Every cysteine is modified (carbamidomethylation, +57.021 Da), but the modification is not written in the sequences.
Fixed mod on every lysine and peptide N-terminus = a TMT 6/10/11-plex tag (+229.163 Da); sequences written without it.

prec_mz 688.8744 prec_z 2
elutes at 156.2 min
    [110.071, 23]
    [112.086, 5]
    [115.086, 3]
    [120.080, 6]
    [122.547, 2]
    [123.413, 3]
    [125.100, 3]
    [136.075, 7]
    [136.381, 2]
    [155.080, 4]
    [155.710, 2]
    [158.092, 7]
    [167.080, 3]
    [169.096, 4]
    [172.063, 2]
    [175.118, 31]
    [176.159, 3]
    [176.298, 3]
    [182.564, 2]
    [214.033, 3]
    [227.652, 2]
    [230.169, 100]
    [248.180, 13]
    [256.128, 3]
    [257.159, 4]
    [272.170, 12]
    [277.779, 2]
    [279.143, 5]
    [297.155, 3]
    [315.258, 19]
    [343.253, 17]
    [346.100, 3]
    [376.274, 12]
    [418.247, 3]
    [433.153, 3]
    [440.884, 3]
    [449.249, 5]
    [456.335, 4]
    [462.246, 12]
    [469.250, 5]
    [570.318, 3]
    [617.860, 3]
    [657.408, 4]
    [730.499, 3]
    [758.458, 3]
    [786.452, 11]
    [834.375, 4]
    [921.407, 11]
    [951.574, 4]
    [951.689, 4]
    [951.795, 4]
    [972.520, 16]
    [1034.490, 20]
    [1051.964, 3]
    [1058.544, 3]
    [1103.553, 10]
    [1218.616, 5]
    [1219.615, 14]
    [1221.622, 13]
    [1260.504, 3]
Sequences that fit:
1. ILSGGEEGMVR, probability 99%
Share of listed intensity explained: 57% | Cleavages seen: 9 of 10 | Measured neutral mass: 1375.734 Da | Order not fixed by the main ion series: none
Peak labels: 112.086 imm. R-NH3; 158.092 y1-NH3; 175.118 y1; 230.169 cleaved tag; 257.159 y2-NH3; 315.258 a1; 343.253 b1; 456.335 b2; 462.246 y4; 657.408 b5; 758.458 a6; 786.452 b6; 834.375 y8; 921.407 y9; 972.520 b8; 1034.490 y10; 1103.553 b9

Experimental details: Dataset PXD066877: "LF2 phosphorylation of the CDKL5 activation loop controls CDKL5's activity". Sample origin: Chlamydomonas reinhardtii. Sample details: method: TMT 6-plex, Q Exactive Plus. enzyme=trypsin. Acquired with HCD fragmentation.